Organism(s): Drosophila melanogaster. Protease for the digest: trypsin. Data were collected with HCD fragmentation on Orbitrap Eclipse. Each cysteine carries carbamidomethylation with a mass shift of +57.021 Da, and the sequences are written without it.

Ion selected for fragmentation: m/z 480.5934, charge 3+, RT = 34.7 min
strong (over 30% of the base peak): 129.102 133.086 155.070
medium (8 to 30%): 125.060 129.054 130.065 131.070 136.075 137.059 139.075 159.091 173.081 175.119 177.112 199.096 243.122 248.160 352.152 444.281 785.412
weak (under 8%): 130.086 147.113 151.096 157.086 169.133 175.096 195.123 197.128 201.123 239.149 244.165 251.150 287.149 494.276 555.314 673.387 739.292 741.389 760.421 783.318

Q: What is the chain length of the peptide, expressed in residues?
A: It contains 12 residues.

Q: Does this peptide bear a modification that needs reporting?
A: Nope.

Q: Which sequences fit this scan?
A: {"KFAFWSTQPVTK": "99%"}

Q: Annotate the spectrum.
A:
y1-H2O	129.102
y1-NH3	130.086
y1	147.113
imm W	159.091
y2	248.160
y4	444.281
b4	494.276
y5-NH3	555.314
y6	673.387
y7	760.421

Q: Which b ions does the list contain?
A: b4.